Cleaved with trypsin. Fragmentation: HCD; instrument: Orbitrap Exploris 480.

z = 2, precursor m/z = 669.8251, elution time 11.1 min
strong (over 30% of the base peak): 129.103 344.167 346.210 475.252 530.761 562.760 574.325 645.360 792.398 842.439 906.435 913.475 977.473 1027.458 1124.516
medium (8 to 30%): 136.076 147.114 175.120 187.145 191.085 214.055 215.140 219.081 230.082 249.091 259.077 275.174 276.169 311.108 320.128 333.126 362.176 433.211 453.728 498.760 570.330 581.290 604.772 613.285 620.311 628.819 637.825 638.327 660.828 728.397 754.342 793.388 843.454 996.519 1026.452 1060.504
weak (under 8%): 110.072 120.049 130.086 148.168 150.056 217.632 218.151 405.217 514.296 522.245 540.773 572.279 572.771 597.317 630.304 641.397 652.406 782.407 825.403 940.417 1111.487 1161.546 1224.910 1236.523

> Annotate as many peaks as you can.
129.103 y1-H2O, 130.086 y1-NH3, 147.114 y1, 187.145 a2, 191.085 M[+15.9949]A-CO internal, 215.140 b2, 218.151 y2, 219.081 M[+15.9949]A internal, 249.091 TM[+15.9949] internal, 275.174 y3, 320.128 TM[+15.9949]A internal, 333.126 M[+15.9949]AN internal, 344.167 b3-H2O, 346.210 y4, 362.176 b3, 405.217 a4, 433.211 b4, 453.728 y9^2, 475.252 y5, 530.761 y11-CH4SO^2, 562.760 y11^2, 574.325 y6, 604.772 y12-NH3^2, 613.285 y12^2, 637.825 parent-CH4SO^2, 638.327 parent-CH4SO^2+i, 645.360 y7, 660.828 parent-H2O^2, 728.397 y8-CH4SO, 792.398 y8, 842.439 y9-CH4SO, 906.435 y9, 913.475 y10-CH4SO, 977.473 y10, 1124.516 y11

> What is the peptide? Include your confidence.
  LTM[+15.9949]ANM[+15.9949]AVEAGAK	confident, 99%

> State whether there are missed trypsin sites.
No missed cleavages.

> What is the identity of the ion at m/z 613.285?
For m/z 613.285, the assignment is y12^2: the last 12 residues (TMANMAVEAGAK), charge 2+.